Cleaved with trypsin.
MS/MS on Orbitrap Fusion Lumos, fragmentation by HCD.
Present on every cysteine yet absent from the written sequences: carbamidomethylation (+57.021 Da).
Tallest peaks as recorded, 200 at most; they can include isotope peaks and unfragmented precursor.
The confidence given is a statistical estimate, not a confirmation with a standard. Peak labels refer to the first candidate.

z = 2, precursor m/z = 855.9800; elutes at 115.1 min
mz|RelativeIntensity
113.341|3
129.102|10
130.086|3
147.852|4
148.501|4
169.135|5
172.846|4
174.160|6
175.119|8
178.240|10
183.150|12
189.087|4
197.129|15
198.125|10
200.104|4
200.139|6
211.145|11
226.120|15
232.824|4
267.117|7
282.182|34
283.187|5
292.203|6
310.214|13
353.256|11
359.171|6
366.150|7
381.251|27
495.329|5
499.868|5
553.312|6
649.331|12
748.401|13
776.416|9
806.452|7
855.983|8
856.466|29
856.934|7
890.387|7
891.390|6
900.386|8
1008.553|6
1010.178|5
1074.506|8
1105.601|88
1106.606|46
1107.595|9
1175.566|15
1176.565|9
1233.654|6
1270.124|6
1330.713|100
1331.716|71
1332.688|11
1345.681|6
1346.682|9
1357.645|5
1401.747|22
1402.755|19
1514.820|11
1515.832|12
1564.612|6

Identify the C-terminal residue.
R, that is, arginine.

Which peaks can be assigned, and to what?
{"175.12": "y1", "649.33": "y6", "748.40": "y7", "1008.55": "y9", "1105.60": "y10", "553.31": "y10 2+", "1233.65": "y11", "1330.71": "y12", "1401.75": "y13", "1514.82": "y14", "806.45": "y15 2+", "197.13": "b2", "310.21": "b3", "381.25": "b4", "359.17": "y3-NH3", "292.20": "b3-H2O", "169.14": "a2", "353.26": "a4", "855.98": "parent 2+", "183.15": "internal PI-CO", "198.13": "internal PQ-CO", "211.15": "internal PI", "226.12": "internal PQ", "282.18": "internal PIA", "283.19": "internal PIA iso1", "1106.61": "y10 iso1", "1331.72": "y12 iso1", "1402.76": "y13 iso1", "1515.83": "y14 iso1"}

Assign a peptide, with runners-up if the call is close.
- VPIAPQPFIVSSVSNR (0.99)

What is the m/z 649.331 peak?
The identity of the m/z 649.331 peak is y6: the last 6 residues (SSVSNR), charge 1+.